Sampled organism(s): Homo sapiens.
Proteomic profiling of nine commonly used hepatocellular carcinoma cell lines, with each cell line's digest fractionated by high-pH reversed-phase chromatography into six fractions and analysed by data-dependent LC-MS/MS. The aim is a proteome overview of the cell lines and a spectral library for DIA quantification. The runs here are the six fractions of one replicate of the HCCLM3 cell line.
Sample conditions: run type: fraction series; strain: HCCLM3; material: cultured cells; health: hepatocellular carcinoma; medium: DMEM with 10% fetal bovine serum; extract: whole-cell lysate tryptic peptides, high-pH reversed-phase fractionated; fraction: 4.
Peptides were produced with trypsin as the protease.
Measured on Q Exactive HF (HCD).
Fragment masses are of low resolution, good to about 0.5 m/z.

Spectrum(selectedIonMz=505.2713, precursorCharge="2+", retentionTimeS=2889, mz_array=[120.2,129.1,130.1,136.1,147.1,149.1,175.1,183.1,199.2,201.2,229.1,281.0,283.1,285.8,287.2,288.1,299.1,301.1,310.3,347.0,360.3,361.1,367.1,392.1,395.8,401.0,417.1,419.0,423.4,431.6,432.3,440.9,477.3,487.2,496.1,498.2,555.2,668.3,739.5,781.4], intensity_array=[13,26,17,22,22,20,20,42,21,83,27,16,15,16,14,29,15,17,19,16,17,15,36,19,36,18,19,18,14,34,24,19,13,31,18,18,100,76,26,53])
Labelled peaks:
y5 555.2
a2 201.2
y6 668.3
y7 781.4
y3 367.1
b2 229.1
y1-H2O 129.1
y1 147.1
imm. Y 136.1
y8++ 440.9
y2 310.3
y4 498.2
Best candidate: EVILGMGYK - 99%
Formula: C46H76N10O13S
Calculated monoisotopic mass: 1008.5314 Da
Precursor mass error: -3.3 ppm
Matched intensity: 46%
Bonds covered: 8 of 8
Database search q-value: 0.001
Precursor neutral mass: 1008.528 Da
Specificity: one end was not made by the enzyme